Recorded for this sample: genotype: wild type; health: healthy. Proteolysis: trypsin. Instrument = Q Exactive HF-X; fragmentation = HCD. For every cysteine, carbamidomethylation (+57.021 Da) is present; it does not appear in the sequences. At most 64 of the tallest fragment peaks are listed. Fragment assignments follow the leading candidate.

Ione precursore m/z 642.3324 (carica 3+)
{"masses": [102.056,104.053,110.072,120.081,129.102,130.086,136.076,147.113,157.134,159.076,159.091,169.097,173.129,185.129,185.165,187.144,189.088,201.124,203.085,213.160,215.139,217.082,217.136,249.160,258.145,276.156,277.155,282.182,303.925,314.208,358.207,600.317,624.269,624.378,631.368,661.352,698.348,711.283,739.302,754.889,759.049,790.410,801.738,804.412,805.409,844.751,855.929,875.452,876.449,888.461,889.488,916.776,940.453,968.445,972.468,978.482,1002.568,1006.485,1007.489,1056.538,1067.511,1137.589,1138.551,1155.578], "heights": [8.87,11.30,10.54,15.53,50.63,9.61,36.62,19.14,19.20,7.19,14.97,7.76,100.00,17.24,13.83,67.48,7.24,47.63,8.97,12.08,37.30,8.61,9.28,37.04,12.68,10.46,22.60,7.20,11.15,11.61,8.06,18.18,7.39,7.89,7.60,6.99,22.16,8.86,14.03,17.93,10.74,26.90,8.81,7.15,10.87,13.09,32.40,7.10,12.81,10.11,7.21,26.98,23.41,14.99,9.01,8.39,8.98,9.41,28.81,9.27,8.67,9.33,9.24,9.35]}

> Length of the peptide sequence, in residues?
18 residues long.

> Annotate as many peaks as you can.
624.269 y5, 739.302 y6, 968.445 y8, 1067.511 y9, 1138.551 y10, 698.348 y13²⁺, 754.889 y14²⁺, 790.410 y15²⁺, 855.929 y16²⁺, 215.139 b2, 187.144 a2, 258.145 int LGS, 104.053 immonium M, 136.076 immonium Y

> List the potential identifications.
TLMALGSLAVTKN[+0.9840]DGNYR (good, 95%)

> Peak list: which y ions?
y5, y6, y8, y9, y10, y13, y14, y15 and y16.

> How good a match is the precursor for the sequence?
Against the calculated m/z of 642.3314, the error is +1.5 ppm.

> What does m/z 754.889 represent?
m/z 754.889, ion y14²⁺, the last 14 residues (LGSLAVTKNDGNYR), charge 2+.